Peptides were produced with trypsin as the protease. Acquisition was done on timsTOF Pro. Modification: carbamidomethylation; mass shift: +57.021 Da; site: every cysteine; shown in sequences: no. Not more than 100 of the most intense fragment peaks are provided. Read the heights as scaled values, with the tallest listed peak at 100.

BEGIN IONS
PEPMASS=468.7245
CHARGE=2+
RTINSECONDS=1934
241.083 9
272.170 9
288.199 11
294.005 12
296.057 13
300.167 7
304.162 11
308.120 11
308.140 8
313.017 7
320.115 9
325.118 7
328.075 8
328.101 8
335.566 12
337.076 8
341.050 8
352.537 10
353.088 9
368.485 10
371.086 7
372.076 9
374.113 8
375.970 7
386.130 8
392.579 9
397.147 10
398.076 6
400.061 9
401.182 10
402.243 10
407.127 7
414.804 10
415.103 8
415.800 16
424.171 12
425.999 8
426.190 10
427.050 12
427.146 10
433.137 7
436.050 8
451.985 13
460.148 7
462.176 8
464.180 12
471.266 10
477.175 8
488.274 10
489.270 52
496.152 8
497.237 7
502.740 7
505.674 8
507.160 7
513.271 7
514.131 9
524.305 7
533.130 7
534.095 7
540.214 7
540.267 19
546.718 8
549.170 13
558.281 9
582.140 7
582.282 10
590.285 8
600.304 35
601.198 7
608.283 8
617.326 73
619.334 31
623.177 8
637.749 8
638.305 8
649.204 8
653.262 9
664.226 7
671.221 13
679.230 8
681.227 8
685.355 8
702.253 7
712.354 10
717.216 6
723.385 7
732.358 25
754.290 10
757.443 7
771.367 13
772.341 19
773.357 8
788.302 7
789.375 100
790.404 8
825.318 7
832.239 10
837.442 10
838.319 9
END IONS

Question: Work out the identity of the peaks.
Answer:
288.199  y2
300.167  y5-H2O++
320.115  b3
402.243  y3
471.266  y4-H2O
489.270  y4
600.304  y5-NH3
617.326  y5
732.358  y6
771.367  y7-H2O
772.341  y7-NH3
789.375  y7

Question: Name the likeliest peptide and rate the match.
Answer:
1. FGDQSNLR - 99%

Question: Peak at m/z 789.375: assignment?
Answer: The ion y7 gives the peak at m/z 789.375; it corresponds to the last 7 residues (GDQSNLR), charge 1+.

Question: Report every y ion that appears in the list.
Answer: y2, y3, y4, y5, y6 and y7.

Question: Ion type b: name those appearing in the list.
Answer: b3.